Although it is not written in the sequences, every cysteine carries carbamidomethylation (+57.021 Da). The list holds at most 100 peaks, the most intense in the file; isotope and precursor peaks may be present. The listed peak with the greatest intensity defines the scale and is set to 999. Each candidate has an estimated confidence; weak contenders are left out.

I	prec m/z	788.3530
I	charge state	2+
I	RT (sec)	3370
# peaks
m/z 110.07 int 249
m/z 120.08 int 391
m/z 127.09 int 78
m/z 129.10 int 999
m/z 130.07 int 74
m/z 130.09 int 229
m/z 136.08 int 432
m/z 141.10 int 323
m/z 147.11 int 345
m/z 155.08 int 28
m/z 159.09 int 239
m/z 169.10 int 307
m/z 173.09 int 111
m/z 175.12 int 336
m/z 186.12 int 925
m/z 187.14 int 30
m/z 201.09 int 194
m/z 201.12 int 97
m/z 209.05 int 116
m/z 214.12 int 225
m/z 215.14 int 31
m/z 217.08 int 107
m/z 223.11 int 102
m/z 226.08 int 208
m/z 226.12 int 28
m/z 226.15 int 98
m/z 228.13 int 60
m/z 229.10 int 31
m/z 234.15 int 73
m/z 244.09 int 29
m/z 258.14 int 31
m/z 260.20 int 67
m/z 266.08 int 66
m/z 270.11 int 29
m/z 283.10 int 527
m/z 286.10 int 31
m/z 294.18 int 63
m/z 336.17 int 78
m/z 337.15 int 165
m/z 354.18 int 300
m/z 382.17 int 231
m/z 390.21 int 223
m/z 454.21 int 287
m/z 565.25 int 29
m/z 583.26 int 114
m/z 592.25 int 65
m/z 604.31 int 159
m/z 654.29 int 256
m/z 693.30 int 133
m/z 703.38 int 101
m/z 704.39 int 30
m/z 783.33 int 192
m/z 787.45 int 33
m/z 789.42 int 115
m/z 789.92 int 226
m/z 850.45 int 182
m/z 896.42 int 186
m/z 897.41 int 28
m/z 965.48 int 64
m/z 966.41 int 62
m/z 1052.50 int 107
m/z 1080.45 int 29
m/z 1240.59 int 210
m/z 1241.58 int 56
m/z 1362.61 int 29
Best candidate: NVDTSYLEAECFK
Match confidence: confident
Modifications: only the fixed ones
Monoisotopic mass: 1574.6923 Da
Precursor mass error: -0.5 ppm
Matched intensity: 43%
Bonds covered: 8 of 12
Measured neutral mass: 1574.691 Da
Residues whose order the peaks leave open: N1-V2, D3-Y6
Assigned peaks:
| m/z | ion |
|---|---|
| 147.11 | y1 |
| 294.18 | y2 |
| 454.21 | y3 |
| 583.26 | y4 |
| 654.29 | y5 |
| 783.33 | y6 |
| 896.42 | y7 |
| 1362.61 | y11 |
| 214.12 | b2 |
| 129.10 | y1-H2O |
| 130.09 | y1-NH3 |
| 565.25 | y4-H2O |
| 186.12 | a2 |
| 120.08 | immonium F |
| 136.08 | immonium Y |

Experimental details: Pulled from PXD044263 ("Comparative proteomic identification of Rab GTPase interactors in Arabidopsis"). Species sampled: Arabidopsis thaliana. The sample: strain: Col-0; material: roots; treatment: naphthyl acetic acid; dose: 5 µM; time: 3 days after treatment (17 days growth); medium: 0.3x Murashige and Skoog, 1% sucrose, liquid; extract: anti-GFP co-immunoprecipitation of crosslinked microsomes. The proteins were cleaved with trypsin. Recorded on Q Exactive.